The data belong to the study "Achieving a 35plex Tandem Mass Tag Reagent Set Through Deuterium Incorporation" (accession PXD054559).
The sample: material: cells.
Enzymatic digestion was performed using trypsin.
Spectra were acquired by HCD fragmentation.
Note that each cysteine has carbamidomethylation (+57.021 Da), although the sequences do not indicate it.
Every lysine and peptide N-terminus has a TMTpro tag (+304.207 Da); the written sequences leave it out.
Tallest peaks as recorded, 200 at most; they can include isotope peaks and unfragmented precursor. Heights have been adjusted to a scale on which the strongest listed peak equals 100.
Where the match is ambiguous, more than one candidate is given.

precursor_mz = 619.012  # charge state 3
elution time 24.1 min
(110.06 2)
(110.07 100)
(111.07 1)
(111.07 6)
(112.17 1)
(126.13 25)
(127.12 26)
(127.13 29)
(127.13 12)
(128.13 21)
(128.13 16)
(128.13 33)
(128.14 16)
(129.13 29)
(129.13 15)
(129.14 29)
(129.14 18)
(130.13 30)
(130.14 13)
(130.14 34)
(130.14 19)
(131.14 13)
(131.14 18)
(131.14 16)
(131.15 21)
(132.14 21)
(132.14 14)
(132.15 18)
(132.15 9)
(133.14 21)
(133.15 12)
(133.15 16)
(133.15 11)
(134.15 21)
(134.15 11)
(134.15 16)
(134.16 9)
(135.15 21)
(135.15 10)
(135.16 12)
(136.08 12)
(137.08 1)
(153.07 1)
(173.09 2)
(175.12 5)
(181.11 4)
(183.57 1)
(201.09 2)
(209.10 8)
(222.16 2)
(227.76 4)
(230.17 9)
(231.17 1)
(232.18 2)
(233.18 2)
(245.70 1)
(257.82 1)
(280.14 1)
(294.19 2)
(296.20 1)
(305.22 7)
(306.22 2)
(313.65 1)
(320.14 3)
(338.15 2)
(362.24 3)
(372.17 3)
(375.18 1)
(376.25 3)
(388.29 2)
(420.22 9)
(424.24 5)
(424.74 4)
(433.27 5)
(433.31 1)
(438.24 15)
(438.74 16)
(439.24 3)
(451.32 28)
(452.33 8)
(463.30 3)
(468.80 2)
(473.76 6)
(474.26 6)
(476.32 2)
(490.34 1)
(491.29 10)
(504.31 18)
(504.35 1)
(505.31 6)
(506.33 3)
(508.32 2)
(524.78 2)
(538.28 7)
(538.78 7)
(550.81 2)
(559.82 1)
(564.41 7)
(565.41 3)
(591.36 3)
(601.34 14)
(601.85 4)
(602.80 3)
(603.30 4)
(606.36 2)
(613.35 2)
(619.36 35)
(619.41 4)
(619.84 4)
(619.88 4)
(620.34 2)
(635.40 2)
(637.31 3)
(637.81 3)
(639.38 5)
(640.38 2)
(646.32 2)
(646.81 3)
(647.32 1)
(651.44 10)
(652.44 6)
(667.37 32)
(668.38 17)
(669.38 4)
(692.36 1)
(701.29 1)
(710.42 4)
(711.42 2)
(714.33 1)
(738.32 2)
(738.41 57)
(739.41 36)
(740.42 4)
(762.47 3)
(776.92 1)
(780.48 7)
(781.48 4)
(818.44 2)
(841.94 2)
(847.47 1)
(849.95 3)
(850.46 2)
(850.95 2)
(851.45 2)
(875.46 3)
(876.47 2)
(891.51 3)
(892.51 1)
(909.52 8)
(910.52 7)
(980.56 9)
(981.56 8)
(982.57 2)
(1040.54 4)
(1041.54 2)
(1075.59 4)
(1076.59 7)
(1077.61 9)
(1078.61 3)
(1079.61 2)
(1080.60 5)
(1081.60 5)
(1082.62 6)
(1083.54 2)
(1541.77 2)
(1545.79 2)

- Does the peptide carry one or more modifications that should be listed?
  No, there is none to report.

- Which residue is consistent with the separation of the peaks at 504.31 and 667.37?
  Measured gap 163.06 versus residue mass 163.06: a match to tyrosine (Y).

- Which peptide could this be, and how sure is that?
  GAAYAHAEESIK
How sure: 99%

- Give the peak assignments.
  451.32 y1; 564.41 y2; 651.44 y3; 780.48 y4; 909.52 y5; 980.56 y6; 362.24 b1; 433.27 b2; 504.31 b3; 667.37 b4; 738.41 b5; 875.46 b6; 438.24 b6++; 473.76 b7++; 538.28 b8++; 602.80 b9++; 646.32 b10++; 433.31 y1-H2O; 762.47 y4-H2O; 891.51 y5-H2O; 637.31 b10-H2O++; 476.32 a3; 639.38 a4; 710.42 a5; 173.09 AE-CO internal; 181.11 AH-CO internal; 201.09 AE internal; 209.10 AH internal; 280.14 AHA internal; 320.14 HAE-H2O internal; 338.15 HAE internal; 372.17 YAH internal; 110.07 H immonium; 136.08 Y immonium; 305.22 whole tag; 126.13 reporter ion; 127.12 reporter ion; 127.13 reporter ion; 127.13 reporter ion; 128.13 reporter ion; 128.13 reporter ion; 128.13 reporter ion; 128.14 reporter ion; 129.13 reporter ion; 129.13 reporter ion; 129.14 reporter ion; 129.14 reporter ion; 130.13 reporter ion; 130.14 reporter ion; 130.14 reporter ion; 130.14 reporter ion; 131.14 reporter ion; 131.14 reporter ion; 131.14 reporter ion; 131.15 reporter ion; 132.14 reporter ion; 132.14 reporter ion; 132.15 reporter ion; 132.15 reporter ion; 133.14 reporter ion; 133.15 reporter ion; 133.15 reporter ion; 133.15 reporter ion; 134.15 reporter ion; 134.15 reporter ion; 134.15 reporter ion; 134.16 reporter ion; 135.15 reporter ion; 135.15 reporter ion; 135.16 reporter ion; 111.07 H immonium isotope; 137.08 Y immonium isotope; 306.22 whole tag isotope; 438.74 b6++ isotope; 439.24 b6++ 2nd isotope; 452.33 y1 isotope; 474.26 b7++ isotope; 505.31 b3 isotope; 538.78 b8++ isotope; 565.41 y2 isotope; 603.30 b9++ isotope; 637.81 b10-H2O++ isotope; 640.38 a4 isotope; 652.44 y3 isotope; 668.38 b4 isotope; 669.38 b4 2nd isotope; 711.42 a5 isotope; 739.41 b5 isotope; 740.42 b5 2nd isotope; 781.48 y4 isotope; 876.47 b6 isotope; 892.51 y5-H2O isotope; 910.52 y5 isotope; 981.56 y6 isotope; 982.57 y6 2nd isotope

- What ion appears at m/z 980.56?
  m/z: 980.56 | Ion: y6 | Description: the last 6 residues (AEESIK), charge 1+

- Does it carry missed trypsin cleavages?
  It has none.

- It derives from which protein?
  2-hydroxyacyl-CoA lyase 1 (HACL1, Q9UJ83), residues 223 to 234.

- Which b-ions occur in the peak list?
  b1, b2, b3, b4, b5, b6, b7, b8, b9 and b10.